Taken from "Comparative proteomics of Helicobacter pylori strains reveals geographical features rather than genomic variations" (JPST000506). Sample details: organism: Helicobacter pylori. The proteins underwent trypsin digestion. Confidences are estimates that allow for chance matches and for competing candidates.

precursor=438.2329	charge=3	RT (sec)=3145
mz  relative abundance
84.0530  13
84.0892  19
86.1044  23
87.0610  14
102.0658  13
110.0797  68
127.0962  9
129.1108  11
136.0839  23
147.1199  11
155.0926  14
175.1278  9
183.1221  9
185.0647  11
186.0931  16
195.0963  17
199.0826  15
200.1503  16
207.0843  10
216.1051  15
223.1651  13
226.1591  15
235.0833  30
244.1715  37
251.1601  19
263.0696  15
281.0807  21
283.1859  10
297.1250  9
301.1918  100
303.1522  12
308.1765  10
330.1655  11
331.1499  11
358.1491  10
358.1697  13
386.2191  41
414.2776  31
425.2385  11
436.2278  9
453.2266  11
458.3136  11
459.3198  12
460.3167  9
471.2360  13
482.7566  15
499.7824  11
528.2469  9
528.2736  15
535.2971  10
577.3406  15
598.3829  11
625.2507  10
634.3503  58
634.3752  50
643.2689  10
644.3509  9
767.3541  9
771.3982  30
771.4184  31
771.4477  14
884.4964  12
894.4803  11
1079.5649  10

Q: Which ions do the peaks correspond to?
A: 301.1918 = y(3), 634.3503 = y(6), 386.2191 = y(7)^2, 244.1715 = y(2), 414.2776 = y(4), 771.4184 = y(7), 577.3406 = y(5), 226.1591 = y(2)-H2O, 471.2360 = int LHGY, 884.4964 = y(8), 331.1499 = b(6)-H2O^2, 499.7824 = y(9)^2, 535.2971 = y(10)^2, 308.1765 = int LHG, 297.1250 = b(3)-H2O

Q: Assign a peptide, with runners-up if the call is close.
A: NEANLHGYIGPK
Match confidence: 0.99

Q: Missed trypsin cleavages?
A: None were missed.

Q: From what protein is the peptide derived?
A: Membrane protein insertase YidC (yidC, O25989, Helicobacter pylori), residues 299 to 310.

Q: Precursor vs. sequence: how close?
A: m/z calculated: 438.2263. Resulting error: +15.0 ppm.